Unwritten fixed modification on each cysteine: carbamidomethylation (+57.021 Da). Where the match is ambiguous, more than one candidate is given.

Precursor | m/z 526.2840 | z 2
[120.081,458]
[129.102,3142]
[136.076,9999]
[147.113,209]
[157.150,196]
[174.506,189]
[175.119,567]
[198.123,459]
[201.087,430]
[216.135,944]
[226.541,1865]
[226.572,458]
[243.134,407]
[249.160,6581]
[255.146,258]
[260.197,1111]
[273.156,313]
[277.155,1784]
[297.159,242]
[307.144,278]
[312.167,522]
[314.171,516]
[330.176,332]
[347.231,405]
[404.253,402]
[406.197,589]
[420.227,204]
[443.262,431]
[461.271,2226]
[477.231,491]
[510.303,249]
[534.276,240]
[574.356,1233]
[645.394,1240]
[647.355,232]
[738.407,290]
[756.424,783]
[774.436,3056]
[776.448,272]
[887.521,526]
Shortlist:
- QYLLNICK - 0.98
Modifications: only the fixed ones | Formula: C47H78N12O13S | Monoisotopic mass: 1050.5532 Da | Error: +0.2 ppm | Explained intensity: 32% | Cleavages seen: 5 of 7 | Neutral mass: 1050.553 Da
Labelled peaks: {"129.102": "y1-H2O+", "136.076": "immonium Y", "147.113": "y1+", "307.144": "y2+", "420.227": "y3+", "534.276": "y4+", "647.355": "y5+"}
Further peaks fit a co-eluting peptide: YLEAIGGSKL, 2+, precursor 525.80. Ions: y2+ 260.197, b2+ 277.155, y3+ 347.231, y4+ 404.253, b3+ 406.197, y5+ 461.271, b4+ 477.231, y6+ 574.356, y7+ 645.394, y8+ 774.436, y9+ 887.521

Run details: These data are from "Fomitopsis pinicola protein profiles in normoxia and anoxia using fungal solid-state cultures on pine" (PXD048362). The sample derives from Fomitopsis pinicola. Protein digestion was performed with trypsin. Tandem mass spectra were obtained on Orbitrap Exploris 480.